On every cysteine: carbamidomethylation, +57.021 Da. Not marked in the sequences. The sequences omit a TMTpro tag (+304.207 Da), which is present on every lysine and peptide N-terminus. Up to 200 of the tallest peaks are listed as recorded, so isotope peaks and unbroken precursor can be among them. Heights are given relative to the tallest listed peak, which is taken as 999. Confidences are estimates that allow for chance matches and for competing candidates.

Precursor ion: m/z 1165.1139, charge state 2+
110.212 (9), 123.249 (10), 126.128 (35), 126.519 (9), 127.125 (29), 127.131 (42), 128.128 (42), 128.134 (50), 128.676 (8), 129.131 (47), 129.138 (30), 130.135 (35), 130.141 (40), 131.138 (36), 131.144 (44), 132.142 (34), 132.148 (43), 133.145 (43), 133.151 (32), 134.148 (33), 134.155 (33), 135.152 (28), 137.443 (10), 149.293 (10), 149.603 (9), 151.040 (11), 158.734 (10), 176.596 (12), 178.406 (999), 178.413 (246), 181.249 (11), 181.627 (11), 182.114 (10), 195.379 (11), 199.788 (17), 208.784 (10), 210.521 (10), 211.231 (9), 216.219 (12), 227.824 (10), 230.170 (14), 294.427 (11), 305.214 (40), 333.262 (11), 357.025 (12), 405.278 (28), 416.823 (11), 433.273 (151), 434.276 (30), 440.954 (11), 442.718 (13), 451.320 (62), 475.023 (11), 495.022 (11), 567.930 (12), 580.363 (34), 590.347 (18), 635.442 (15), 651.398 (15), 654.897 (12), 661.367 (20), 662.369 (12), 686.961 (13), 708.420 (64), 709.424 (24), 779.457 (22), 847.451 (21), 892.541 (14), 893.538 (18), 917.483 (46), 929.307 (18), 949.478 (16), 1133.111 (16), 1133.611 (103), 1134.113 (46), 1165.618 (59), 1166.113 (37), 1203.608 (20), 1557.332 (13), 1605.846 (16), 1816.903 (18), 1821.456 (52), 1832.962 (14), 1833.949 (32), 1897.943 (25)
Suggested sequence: QPMNAASGAAM(+15.99)SLAGAEK
Match confidence: confident, 99%
Modified residues: oxidation on M11
Error: +3.0 ppm
Intensity explained: 38%
Bonds covered: 10 of 17
Residues whose order the peaks leave open: P2-M3, N4-A6, S7-A10, M11-S12
What each peak is: 451.320 y1, 580.363 y2, 651.398 y3, 708.420 y4, 779.457 y5, 892.541 y6, 433.273 b1, 661.367 b3, 917.483 b6, 1203.608 b10, 405.278 a1, 1133.111 p-CH4SO^2, 305.214 intact tag, 126.128 reporter, 127.125 reporter, 127.131 reporter, 128.128 reporter, 128.134 reporter, 129.131 reporter, 129.138 reporter, 130.135 reporter, 130.141 reporter, 131.138 reporter, 131.144 reporter, 132.142 reporter, 132.148 reporter, 133.145 reporter, 133.151 reporter, 134.148 reporter, 134.155 reporter, 135.152 reporter, 434.276 b1 isotope, 662.369 b3 isotope, 709.424 y4 isotope

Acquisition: This sample is of Homo sapiens origin. Recorded for this sample: strain: HCT116; material: cell lysate; extract: soluble fraction after 48-58 °C heat gradient; multiplexed treatments: water control, O-acetyl-ADP-ribose, ADP-ribose, nicotinamide, NAD, AMP (1 mM each). Cleavage enzyme: trypsin. The instrument in this experiment was Orbitrap Fusion Lumos; ions were fragmented by HCD.